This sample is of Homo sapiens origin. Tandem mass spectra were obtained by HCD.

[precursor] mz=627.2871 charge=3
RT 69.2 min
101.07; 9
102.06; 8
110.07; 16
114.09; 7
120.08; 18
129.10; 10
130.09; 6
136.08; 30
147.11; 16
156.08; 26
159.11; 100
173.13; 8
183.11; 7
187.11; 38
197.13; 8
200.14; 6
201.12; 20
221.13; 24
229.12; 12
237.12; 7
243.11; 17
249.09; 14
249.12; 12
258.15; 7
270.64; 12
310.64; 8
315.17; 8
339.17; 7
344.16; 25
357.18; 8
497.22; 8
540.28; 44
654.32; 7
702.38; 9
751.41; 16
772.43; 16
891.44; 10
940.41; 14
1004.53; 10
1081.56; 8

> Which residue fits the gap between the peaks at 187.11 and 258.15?
The step is 71.04; alanine (A) has residue mass 71.04 and matches it.

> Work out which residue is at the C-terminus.
Histidine, H.

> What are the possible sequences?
{"SVAGLTM[+15.9949]TYDGNNPVTSH": 0.99}

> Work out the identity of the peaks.
y1 = 156.08, y2 = 243.11, y3 = 344.16, y5 = 540.28, y5^2+ = 270.64, y6 = 654.32, y9 = 940.41, b2 = 187.11, b3 = 258.15, b4 = 315.17, a2 = 159.11, VT-CO internal = 173.13, VT-H2O internal = 183.11, PV internal = 197.13, VT internal = 201.12, TM[+15.9949] internal = 249.09, H immonium = 110.07, Y immonium = 136.08